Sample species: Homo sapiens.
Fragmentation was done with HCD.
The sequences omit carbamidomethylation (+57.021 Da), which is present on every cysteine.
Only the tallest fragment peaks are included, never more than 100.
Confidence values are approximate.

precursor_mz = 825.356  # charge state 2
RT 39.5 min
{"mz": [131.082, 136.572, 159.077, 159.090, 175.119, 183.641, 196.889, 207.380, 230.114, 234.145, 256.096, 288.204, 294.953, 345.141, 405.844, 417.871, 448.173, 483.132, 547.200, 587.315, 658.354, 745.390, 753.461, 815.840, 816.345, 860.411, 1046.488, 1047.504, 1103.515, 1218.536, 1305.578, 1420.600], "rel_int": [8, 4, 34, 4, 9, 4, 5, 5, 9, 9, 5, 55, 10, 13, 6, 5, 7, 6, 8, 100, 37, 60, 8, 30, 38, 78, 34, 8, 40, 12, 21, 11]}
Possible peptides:
  SAADSDGWDSAPSDLR [confident]
Mods: none | Formula: C67H100N20O29 | Bonds covered: 12 of 15 | Organism: Homo sapiens | Neutral mass: 1648.697 Da | Residues whose order the peaks leave open: S1-A2, P12-D14
Explained peaks: 131.082: a2, 159.077: b2, 159.090: imm(W), 175.119: y1, 230.114: b3, 288.204: y2, 345.141: b4, 547.200: b6, 587.315: y5, 658.354: y6, 745.390: y7, 816.345: precursor-H2O++, 860.411: y8, 1046.488: y9, 1103.515: y10, 1218.536: y11, 1305.578: y12, 1420.600: y13